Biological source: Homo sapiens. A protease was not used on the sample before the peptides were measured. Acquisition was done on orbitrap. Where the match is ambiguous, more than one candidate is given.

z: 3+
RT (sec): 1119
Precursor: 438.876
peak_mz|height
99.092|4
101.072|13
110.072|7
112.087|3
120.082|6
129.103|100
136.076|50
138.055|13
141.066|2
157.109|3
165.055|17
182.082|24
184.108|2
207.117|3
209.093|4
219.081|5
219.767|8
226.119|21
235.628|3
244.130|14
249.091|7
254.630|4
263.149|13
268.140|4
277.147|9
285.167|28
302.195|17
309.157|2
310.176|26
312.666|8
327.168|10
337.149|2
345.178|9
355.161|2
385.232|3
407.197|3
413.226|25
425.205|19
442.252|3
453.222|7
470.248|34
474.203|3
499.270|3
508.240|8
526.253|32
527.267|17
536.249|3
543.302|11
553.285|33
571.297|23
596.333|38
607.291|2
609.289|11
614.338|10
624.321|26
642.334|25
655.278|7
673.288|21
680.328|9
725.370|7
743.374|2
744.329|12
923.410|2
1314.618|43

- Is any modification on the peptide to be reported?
  Yes, as follows: oxidation on M7.

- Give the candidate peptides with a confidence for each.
  RQQGTAM[Oxidation]TDKY
Reliability: very strong, 99%

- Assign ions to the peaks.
  y1 +Y: 182.082
y2 +K: 310.176
y3 +D: 425.205
y4 +T: 526.253
y5 +M[Oxidation]: 673.288
y5++: 337.149
y6 +A: 744.329
b2 +RQ: 285.167
b3 +Q: 413.226
b3++: 207.117
b4 +G: 470.248
b4++: 235.628
b5 +T: 571.297
b6 +A: 642.334
y3-H2O: 407.197
y4-H2O: 508.240
y5-CH4SO: 609.289
y5-H2O: 655.278
y6-CH4SO: 680.328
b2-NH3: 268.140
b4-NH3: 453.222
b5-H2O: 553.285
b5-H2O++: 277.147
b6-H2O: 624.321
b6-H2O++: 312.666
b7-CH4SO: 725.370
a3: 385.232
a4: 442.252
a5: 543.302
a6: 614.338
prec: 1314.618
AM[Oxidation] internal: 219.081
DK internal: 244.130
M[Oxidation]T internal: 249.091
TDK-H2O internal: 327.168
TDK internal: 345.178
imm. Q: 101.072
imm. R-NH3: 112.087
imm. Y: 136.076